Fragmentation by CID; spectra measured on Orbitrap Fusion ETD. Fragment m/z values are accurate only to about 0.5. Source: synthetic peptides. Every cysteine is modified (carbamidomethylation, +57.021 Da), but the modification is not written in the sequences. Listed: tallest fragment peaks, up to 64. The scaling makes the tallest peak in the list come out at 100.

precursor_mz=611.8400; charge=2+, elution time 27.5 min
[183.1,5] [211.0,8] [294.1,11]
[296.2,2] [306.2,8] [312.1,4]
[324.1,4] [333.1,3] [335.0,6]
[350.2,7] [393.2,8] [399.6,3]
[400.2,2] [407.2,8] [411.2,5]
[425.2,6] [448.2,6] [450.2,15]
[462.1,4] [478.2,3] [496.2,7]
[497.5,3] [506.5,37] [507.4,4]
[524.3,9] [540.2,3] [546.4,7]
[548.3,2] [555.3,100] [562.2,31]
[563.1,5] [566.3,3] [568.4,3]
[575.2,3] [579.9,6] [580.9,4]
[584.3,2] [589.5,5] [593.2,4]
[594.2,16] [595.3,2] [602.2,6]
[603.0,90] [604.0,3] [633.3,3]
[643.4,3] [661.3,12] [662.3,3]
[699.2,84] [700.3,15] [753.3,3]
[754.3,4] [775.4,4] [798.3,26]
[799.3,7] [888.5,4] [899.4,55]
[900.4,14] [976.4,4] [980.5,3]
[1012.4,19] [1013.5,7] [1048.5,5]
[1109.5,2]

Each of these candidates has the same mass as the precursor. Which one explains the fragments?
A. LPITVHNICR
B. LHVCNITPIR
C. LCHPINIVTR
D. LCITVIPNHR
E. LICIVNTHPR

A: LPITVHNICR.

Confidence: 0.99
Matched peaks: [(183.1, "a2"), (211.0, "b2"), (296.2, "a3"), (306.2, "b3-18"), (324.1, "b3"), (335.0, "y2"), (350.2, "y5^2+"), (399.6, "y6^2+"), (407.2, "b4-18"), (425.2, "b4"), (448.2, "y3"), (450.2, "y7^2+"), (496.2, "a5"), (506.5, "y8^2+"), (524.3, "b5"), (555.3, "y9^2+"), (562.2, "y4"), (563.1, "y4 iso1"), (603.0, "precursor-18^2+"), (633.3, "a6"), (643.4, "b6-18"), (661.3, "b6"), (662.3, "b6 iso1"), (699.2, "y5"), (700.3, "y5 iso1"), (775.4, "b7"), (798.3, "y6"), (799.3, "y6 iso1"), (888.5, "b8"), (899.4, "y7"), (900.4, "y7 iso1"), (1012.4, "y8"), (1013.5, "y8 iso1"), (1048.5, "b9"), (1109.5, "y9")]